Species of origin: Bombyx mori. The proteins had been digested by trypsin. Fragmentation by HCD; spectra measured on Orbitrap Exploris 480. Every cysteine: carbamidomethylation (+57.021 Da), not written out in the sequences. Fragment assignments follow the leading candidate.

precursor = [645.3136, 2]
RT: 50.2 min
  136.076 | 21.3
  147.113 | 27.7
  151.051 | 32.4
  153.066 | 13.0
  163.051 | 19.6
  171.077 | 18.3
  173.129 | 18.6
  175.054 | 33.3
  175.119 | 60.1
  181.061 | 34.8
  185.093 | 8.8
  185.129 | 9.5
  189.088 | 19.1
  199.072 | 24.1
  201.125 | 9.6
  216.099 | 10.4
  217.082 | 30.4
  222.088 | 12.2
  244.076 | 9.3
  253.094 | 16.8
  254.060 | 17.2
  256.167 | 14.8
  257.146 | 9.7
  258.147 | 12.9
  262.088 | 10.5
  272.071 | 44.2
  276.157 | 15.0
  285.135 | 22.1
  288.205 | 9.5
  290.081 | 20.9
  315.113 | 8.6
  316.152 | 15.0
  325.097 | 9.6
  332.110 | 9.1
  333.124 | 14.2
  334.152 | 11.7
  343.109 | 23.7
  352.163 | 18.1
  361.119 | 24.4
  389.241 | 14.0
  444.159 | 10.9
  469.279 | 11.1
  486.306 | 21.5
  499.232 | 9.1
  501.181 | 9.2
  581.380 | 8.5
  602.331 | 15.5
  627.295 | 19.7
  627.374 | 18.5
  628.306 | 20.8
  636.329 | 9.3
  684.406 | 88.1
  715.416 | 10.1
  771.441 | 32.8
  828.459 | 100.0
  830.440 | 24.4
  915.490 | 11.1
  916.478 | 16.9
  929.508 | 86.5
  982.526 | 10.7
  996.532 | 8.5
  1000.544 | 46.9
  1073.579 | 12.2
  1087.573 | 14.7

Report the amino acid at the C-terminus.
R = arginine.

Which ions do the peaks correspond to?
y1 +R at 175.119, y2 +I at 288.205, y4 +PT at 486.306, y6 +PT at 684.406, y7 +S at 771.441, y8 +G at 828.459, y9 +T at 929.508, y10 +A at 1000.544, y11 +S at 1087.573, b2 +(ac)-CS at 290.081, b3 +A at 361.119, y4-NH3 at 469.279, y10-H2O at 982.526, b2-H2O at 272.071, b3-H2O at 343.109, b4-H2O at 444.159, b5-H2O at 501.181, a1 at 175.054, a2 at 262.088, a3 at 333.124, internal SP at 185.093

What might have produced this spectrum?
(ac)-CSATGSPTPTIR
Certainty: fairly confident